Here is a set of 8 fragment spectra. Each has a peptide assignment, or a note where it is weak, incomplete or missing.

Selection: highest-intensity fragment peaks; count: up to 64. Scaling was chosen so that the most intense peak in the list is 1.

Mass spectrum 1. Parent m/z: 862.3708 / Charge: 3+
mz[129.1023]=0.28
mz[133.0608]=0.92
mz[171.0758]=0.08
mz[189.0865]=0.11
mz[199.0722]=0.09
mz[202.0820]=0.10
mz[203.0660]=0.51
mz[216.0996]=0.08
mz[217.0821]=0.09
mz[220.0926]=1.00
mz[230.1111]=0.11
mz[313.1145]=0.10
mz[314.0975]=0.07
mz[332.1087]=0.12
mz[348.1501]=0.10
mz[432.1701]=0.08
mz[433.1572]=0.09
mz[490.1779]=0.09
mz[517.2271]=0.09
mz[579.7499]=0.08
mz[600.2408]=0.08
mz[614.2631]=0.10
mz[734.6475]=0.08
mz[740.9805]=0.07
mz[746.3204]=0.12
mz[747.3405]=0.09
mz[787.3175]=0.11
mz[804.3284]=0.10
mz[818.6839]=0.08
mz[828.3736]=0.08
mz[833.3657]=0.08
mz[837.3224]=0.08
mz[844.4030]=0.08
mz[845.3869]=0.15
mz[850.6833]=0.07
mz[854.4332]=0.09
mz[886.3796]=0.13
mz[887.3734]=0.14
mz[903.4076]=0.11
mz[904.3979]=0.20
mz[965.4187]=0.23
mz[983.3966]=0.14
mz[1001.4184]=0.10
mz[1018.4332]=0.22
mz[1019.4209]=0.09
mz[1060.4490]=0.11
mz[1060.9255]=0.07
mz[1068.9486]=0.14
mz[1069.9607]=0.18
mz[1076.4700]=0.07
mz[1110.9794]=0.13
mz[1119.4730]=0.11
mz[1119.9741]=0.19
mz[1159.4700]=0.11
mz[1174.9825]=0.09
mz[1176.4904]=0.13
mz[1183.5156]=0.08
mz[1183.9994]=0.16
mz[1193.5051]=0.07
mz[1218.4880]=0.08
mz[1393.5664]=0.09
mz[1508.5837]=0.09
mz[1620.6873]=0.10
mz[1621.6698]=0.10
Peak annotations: y1 +N (133.0608); y2 +S (220.0926); y3 +Q (348.1501); y8 (837.3224); y9 +K (965.4187); b2 +ES (217.0821); b3 +D (332.1087); b4 +T (433.1572); b7 +KNE (804.3284); b8 +V (903.4076); b9 +N[+0.9840] (1018.4332); b11 +GT (1176.4904); b15 (1620.6873); b20²⁺ (1068.9486); b21²⁺ +T (1119.4730); b22²⁺ +Q (1183.5156); y2-H2O (202.0820); y2-NH3 (203.0660); y4-NH3 (432.1701); b2-H2O (199.0722); b3-H2O (314.0975); b7-NH3 (787.3175); b8-NH3 (886.3796); b11-NH3 (1159.4700); b11-H2O²⁺ (579.7499); b20-NH3²⁺ (1060.4490); b21-NH3²⁺ (1110.9794); a2 (189.0865); int QS (216.0996); b21²⁺ isotope (1119.9741)
Best match: ESDTKNEVN[+0.9840]GTSEDIKSEGDTQSN
Chance of being right: 65%
Competing matches: ESDTKN[+0.9840]EVNGTSEDIKSEGDTQSN [30%]
Protein match: Luc7-like protein 3 (LUC7L3, O95232)

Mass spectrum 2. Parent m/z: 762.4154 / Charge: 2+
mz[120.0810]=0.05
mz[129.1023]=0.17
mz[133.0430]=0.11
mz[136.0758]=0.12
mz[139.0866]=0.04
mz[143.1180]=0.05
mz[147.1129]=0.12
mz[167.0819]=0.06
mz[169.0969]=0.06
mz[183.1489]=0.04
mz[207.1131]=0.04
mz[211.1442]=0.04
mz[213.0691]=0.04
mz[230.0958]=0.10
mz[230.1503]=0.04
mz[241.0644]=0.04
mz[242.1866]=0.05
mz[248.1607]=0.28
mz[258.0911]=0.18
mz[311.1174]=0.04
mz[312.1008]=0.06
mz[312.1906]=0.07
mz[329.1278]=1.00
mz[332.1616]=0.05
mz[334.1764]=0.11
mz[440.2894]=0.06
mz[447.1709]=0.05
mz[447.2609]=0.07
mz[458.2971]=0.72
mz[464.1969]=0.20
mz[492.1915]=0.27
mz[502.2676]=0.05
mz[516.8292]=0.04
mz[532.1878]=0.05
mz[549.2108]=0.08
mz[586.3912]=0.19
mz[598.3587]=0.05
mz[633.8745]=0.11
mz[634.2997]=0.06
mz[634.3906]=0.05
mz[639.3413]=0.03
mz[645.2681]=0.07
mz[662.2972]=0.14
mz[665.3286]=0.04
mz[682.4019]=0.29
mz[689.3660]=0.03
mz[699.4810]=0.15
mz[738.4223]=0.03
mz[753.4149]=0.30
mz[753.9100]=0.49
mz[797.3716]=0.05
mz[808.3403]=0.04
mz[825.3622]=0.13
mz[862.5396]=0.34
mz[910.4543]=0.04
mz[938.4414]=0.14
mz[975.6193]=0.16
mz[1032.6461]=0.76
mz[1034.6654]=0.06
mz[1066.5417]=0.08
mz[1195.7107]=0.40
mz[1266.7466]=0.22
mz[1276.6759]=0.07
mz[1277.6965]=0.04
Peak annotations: y1 +K (147.1129); y2 +T (248.1607); y4 +PI (458.2971); y5 +K (586.3912); y6 +L (699.4810); y7 +Y (862.5396); y8 +L (975.6193); y9 +G (1032.6461); y9²⁺ (516.8292); y10 +Y (1195.7107); y10²⁺ (598.3587); y11 +A (1266.7466); y11²⁺ (633.8745); y12²⁺ +P (682.4019); b2 +C[+57.0215]P (258.0911); b3 +A (329.1278); b4 +Y (492.1915); b5 +G (549.2108); b6 +L (662.2972); b7 +Y (825.3622); b8 +L (938.4414); b9 +K (1066.5417); b11 +PI (1276.6759); b12²⁺ +T (689.3660); y1-H2O (129.1023); y2-H2O (230.1503); y4-H2O (440.2894); b3-H2O (311.1174); a1 (133.0430); a2 (230.0958); a4 (464.1969); a6 (634.2997); a8 (910.4543); parent-H2O²⁺ (753.4149); parent-NH3²⁺ (753.9100); int PA (169.0969); int PI-CO (183.1489); int PI (211.1442); int LK (242.1866); int PIT (312.1906); int PAY (332.1616); int YGL (334.1764); int GLYL (447.2609); int PAYGL (502.2676); int PAYGLY (665.3286); Imm-Y (136.0758)
Best match: C[+57.0215]PAYGLYLKPITK
Chance of being right: 99%
Elemental formula: C72H114N16O18S
Protein match: A-kinase anchor protein 17A (AKAP17A, Q02040)

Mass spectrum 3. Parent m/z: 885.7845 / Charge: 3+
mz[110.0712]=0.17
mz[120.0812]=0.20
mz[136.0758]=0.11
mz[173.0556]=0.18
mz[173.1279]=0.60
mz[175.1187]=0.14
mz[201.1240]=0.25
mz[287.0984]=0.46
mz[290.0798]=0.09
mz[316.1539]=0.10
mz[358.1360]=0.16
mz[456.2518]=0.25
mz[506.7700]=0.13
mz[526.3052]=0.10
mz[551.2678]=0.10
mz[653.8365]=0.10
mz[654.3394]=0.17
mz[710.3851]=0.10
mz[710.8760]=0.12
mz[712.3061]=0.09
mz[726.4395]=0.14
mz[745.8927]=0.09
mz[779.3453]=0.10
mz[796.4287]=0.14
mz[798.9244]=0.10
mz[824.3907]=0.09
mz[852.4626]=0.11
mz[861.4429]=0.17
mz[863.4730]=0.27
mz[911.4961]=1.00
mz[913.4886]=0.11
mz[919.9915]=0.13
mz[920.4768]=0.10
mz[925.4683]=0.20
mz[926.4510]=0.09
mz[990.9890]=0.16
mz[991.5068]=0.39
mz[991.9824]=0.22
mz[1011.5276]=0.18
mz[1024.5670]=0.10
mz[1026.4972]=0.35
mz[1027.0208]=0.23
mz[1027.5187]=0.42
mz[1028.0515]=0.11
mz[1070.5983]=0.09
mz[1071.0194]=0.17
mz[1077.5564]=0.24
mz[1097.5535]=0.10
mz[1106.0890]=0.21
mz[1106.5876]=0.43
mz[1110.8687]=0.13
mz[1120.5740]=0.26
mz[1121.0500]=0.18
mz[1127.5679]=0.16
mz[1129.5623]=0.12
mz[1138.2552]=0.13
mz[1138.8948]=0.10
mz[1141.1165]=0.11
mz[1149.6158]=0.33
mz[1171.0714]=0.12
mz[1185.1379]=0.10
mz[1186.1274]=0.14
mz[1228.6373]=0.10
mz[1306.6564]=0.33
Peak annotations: y1 +R (175.1187); y4 +TLH (526.3052); y6 +TV (726.4395); y7 +H (863.4730); y9 +EQ (1120.5740); y10 +W (1306.6564); y10²⁺ (653.8365); y11²⁺ +I (710.3851); y12²⁺ +A (745.8927); y13²⁺ +T (796.4287); y15²⁺ +EE (925.4683); y16²⁺ +M (990.9890); y17²⁺ +A (1026.4972); b22²⁺ (1171.0714); Imm-H (110.0712); y10²⁺ isotope (654.3394)
Best match: AAAAKSTAMEETAIWEQHTVTLHR isolated at M+3
Chance of being right: 99%
Elemental formula: C114H182N34O37S
Protein match: Tight junction protein 1 (TJP1, Q07157)

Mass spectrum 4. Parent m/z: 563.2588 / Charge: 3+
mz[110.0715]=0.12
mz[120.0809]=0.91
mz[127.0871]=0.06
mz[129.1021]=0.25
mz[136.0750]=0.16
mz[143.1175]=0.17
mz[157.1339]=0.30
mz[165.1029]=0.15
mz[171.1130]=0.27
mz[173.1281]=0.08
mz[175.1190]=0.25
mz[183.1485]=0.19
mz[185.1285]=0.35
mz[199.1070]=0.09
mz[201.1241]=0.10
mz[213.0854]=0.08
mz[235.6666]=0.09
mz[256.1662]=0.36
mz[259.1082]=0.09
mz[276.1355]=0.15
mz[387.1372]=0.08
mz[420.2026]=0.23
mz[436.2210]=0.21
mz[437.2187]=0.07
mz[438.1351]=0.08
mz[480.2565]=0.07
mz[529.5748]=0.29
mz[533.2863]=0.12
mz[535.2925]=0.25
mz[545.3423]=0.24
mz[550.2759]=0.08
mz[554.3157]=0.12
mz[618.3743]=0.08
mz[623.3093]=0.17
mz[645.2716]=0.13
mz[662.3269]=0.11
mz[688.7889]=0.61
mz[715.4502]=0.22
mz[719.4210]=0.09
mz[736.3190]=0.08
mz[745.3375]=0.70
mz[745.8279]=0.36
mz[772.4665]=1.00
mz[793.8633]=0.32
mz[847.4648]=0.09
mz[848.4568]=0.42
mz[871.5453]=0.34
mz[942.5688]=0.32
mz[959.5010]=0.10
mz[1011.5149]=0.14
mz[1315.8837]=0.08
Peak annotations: y1 +R (175.1190); y3 +MN (420.2026); y4 +I (533.2863); y5 +E (662.3269); y10²⁺ (645.2716); y11²⁺ +S (688.7889); y12²⁺ +L (745.3375); y13²⁺ +P (793.8633); y13³⁺ (529.5748); b2 +TP (199.1070); y12-H2O²⁺ (736.3190); a2 (171.1130); Imm-F (120.0809)
Best match: TPLSEAEFEEIMNR with a sodium ion in place of a proton (+21.982 Da) (unlocalised)
Chance of being right: 90%
Protein match: Cleavage and polyadenylation specificity factor subunit 6 (CPSF6, Q16630)

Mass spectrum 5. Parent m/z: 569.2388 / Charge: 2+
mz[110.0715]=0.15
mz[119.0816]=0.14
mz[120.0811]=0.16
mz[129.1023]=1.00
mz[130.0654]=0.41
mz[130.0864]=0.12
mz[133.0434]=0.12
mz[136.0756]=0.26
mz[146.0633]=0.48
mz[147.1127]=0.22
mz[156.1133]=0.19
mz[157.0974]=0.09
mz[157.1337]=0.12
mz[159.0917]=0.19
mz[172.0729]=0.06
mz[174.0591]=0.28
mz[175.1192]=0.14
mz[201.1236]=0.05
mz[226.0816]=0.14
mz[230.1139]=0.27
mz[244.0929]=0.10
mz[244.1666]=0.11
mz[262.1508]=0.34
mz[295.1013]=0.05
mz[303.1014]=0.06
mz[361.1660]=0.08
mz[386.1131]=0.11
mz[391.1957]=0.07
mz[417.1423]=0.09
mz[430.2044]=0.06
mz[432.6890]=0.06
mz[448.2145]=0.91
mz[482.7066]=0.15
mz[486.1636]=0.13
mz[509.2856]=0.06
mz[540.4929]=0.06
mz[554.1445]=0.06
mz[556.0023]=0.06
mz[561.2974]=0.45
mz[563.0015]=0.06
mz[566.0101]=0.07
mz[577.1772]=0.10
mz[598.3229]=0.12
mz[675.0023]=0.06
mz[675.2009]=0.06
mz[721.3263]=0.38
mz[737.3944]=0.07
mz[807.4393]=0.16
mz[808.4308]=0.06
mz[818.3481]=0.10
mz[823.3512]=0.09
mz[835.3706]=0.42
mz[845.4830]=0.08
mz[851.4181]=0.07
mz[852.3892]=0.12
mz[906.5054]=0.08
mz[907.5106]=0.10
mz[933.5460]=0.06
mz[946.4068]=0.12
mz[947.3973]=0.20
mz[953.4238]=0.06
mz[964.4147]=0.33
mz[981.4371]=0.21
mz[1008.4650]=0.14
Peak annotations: y1 +R (175.1192); y2 +S (262.1508); y3 +E (391.1957); y4 +G (448.2145); y5 +L (561.2974); y6 +C[+57.0215] (721.3263); y6²⁺ (361.1660); y7 +N (835.3706); y8 +E (964.4147); y8²⁺ (482.7066); b1 +[+26.0157]-M[+15.9949] (174.0591); b2 +E (303.1014); b3 +N (417.1423); b4 +C[+57.0215] (577.1772); y4-H2O (430.2044); y7-NH3 (818.3481); y8-H2O (946.4068); y8-NH3 (947.3973); a1 (146.0633); int EN-H2O (226.0816); int EN (244.0929); Imm-C(cam) (133.0434)
Best match: [+26.0157]-M[+15.9949]ENC[+57.0215]LGESR
Chance of being right: 90%
Protein match: LIM domain and actin-binding protein 1 (LIMA1, Q9UHB6)

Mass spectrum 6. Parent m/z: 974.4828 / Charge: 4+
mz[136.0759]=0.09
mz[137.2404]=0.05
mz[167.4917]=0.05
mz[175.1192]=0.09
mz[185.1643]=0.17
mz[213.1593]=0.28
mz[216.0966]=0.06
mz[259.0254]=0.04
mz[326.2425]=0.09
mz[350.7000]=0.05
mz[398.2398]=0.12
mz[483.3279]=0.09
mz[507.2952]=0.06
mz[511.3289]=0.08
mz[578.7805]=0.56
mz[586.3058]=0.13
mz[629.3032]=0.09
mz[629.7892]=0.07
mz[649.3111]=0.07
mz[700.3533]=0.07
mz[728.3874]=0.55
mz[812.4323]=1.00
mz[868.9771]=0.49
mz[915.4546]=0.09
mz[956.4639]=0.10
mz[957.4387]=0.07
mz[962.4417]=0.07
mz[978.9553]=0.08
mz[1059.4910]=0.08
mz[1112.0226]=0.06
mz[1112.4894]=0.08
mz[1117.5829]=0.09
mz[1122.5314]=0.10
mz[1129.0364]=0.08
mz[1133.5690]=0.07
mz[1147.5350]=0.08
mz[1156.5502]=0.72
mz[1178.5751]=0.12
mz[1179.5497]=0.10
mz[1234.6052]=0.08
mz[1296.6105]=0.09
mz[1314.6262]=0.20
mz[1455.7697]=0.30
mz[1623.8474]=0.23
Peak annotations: y1 +R (175.1192); y4 +PWQ (586.3058); y5 +N (700.3533); y7 +SQ (915.4546); y9 +GS (1059.4910); y10 +P (1156.5502); y10²⁺ (578.7805); y11²⁺ +T (629.3032); y12 +G (1314.6262); b2 +LV (213.1593); b4 +QG (398.2398); b5 +I (511.3289); b17²⁺ (956.4639); y12-H2O (1296.6105); y12-NH3²⁺ (649.3111); b7-NH3 (728.3874); a2 (185.1643); a5 (483.3279); int SQ (216.0966)
Best match: LVQGISFSQPTC[+57.0215]PDHMLLNSQLLGTPGSSQNPWQR isolated at M+1
Chance of being right: 80%
Competing matches: LVQGISFSQPTC[+57.0215]PDHMLLN[+0.9840]SQLLGTPGSSQNPWQR [10%]
Protein match: Serine/threonine-protein kinase Chk1 (CHEK1, O14757)

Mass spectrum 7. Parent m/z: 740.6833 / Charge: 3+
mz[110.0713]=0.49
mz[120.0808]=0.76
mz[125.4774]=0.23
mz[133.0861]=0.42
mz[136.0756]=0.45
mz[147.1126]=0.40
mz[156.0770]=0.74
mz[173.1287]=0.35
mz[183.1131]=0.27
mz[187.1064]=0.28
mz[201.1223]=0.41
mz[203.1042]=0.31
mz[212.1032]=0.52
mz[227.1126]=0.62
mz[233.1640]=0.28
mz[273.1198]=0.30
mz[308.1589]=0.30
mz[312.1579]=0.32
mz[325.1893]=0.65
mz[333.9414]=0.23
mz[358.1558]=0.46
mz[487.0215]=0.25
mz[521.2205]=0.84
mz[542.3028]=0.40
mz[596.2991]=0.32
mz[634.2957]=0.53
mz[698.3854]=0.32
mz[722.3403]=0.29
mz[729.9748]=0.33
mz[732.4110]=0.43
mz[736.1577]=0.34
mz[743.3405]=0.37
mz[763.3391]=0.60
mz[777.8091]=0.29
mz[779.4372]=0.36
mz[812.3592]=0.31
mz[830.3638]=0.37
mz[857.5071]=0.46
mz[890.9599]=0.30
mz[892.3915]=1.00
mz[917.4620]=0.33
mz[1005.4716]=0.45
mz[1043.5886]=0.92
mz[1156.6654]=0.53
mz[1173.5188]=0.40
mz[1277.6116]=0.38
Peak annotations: y1 +H (156.0770); y2 +A (227.1126); y3 +M (358.1558); y4 +Y (521.2205); y5 +L (634.2957); y6 +E (763.3391); y7 +E (892.3915); y8 +L (1005.4716); b2 +LS (201.1223); b7 (743.3405); b8 +S (830.3638); y10-NH3 (1173.5188); b2-H2O (183.1131); b3-H2O (312.1579); b8-H2O (812.3592); a2 (173.1287); int PN (212.1032); int SGQ (273.1198); Imm-H (110.0713); Imm-Y (136.0756)
Best match: LSEPNMASISGQLEELYMAH
Chance of being right: 99%
Elemental formula: C95H150N24O33S2
Protein match: Nucleolar MIF4G domain-containing protein 1 (NOM1, Q5C9Z4)

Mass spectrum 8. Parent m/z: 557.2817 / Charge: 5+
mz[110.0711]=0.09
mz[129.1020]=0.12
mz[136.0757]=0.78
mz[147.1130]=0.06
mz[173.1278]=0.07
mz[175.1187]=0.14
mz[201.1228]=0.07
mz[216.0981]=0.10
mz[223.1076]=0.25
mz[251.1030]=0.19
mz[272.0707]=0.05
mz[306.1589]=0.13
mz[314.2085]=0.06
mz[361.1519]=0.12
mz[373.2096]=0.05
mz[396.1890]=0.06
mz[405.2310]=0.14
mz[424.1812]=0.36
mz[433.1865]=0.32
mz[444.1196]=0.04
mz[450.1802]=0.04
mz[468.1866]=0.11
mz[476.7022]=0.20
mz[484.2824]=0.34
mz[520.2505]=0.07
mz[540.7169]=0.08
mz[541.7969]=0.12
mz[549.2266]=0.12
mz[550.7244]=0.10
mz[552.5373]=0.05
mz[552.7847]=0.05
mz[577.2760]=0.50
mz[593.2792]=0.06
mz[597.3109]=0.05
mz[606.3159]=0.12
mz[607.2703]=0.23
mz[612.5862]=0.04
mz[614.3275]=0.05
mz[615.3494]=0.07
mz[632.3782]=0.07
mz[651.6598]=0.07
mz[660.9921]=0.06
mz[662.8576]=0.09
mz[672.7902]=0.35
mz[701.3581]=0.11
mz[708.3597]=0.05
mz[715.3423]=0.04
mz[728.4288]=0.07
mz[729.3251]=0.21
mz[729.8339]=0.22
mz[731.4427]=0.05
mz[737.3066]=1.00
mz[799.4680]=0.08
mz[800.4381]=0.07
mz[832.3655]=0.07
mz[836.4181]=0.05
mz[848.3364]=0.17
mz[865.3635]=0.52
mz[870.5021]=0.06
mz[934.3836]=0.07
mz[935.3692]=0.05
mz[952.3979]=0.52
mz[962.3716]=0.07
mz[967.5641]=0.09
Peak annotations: y1 +K (147.1130); y3 +PE (373.2096); y5 +NK (615.3494); y6 +L (728.4288); y7 +A (799.4680); y8 +A (870.5021); y9 +P (967.5641); y9²⁺ (484.2824); y10²⁺ +D (541.7969); y11²⁺ +E (606.3159); y12²⁺ +I (662.8576); b9²⁺ (550.7244); b10²⁺ +I (607.2703); b11²⁺ +M (672.7902); b12²⁺ +I (729.3251); y1-H2O (129.1020); y11-H2O²⁺ (597.3109); Imm-H (110.0711)
Best match: KDHMC[+57.0215]HPHGIMIIEDPAALNKPEK isolated at M+1
Chance of being right: 99%
Elemental formula: C120H193N35O35S3
Protein match: HMG box transcription factor BBX (BBX, Q8WY36)

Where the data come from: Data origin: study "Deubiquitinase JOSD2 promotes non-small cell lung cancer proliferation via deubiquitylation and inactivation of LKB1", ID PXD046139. Organism of origin: Homo sapiens. Sample details: material: cell lysate affinity pull-down. Digestion protease: trypsin. MS instrument: Q Exactive Plus | fragmentation: HCD.